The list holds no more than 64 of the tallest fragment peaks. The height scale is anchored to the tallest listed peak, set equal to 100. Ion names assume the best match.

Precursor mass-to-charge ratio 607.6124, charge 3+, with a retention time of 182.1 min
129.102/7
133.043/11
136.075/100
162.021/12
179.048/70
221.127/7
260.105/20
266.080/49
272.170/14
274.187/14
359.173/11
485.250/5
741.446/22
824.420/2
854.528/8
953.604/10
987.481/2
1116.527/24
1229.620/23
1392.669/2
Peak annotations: y1 +C[Carbamidomethyl] at 179.048 | y2 +S at 266.080 | b4 at 485.250 | b7 +PLE at 824.420 | b8 +Y at 987.481 | b9 +E at 1116.527 | b10 +L at 1229.620 | b11 +Y at 1392.669 | a2 at 221.127 | C(cam) immonium at 133.043 | Y immonium at 136.075
Potential peptides: {"TFVHPLEYELYYSC[Carbamidomethyl]": "99%"}
Elemental formula: C86H117N17O25S
Theoretical neutral mass: 1819.8127 Da
Precursor mass error: +1.5 ppm
Intensity explained: 72%
Bond coverage: 8 of 13
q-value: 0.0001
From protein: Glutamine synthetase (glnA, Q88CY3)
Neutral mass: 1819.815 Da

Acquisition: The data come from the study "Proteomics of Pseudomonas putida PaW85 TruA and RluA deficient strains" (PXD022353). Sample: Pseudomonas putida KT2440. The sample: strain: PaW85 (KT2440 isogenic); material: whole cells; genotype: wild type; medium: M9 glucose + casamino acids; time: mid-log phase. For digestion, trypsin was used. Tandem mass spectra were obtained on LTQ Orbitrap XL.